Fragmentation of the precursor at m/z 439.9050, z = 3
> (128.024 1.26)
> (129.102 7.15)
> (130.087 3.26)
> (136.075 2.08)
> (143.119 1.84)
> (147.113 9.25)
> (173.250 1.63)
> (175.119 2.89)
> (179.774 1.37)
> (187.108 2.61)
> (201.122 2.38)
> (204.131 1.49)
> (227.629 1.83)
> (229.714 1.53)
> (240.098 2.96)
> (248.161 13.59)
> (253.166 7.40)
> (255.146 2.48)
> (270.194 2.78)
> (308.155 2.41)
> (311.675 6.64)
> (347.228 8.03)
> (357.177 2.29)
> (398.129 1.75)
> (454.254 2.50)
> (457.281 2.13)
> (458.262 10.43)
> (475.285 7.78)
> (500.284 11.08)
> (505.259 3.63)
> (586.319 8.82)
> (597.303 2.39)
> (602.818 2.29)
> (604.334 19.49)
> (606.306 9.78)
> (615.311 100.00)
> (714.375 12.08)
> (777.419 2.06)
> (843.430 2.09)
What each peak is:
m/z 615.311: b5
m/z 604.334: y5
m/z 248.161: y2
m/z 714.375: b6
m/z 500.284: b4
m/z 458.262: y4-NH3
m/z 147.113: y1
m/z 586.319: y5-H2O
m/z 347.228: y3
m/z 475.285: y4
m/z 253.166: b2-NH3
m/z 129.102: y1-H2O
m/z 130.087: y1-NH3
m/z 270.194: b2
m/z 308.155: b5^2+
m/z 597.303: b5-H2O
m/z 201.122: internal VT
m/z 357.177: internal VEQ
m/z 602.818: y10^2+
m/z 457.281: y4-H2O
m/z 843.430: b7
Suggested sequence: IRTEDVEQVTK
Estimated probability: 0.99
Mods: none
Chemical formula: C55H96N16O21
Calculated monoisotopic mass: 1316.6936 Da
Precursor mass error: -0.3 ppm
Source protein: glutathione-specific gamma-glutamylcyclotransferase (LOC113499207, A0A7E5W437)
Protein's organism: Trichoplusia ni
Neutral mass: 1316.693 Da
Residues the ladder does not order: T3-E4

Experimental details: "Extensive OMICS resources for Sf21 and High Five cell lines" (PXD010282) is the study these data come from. The study's record names Spodoptera frugiperda and Trichoplusia ni. Digestion of the proteins employed trypsin. Fragments with a clear isotope pattern were recalculated as singly charged ions.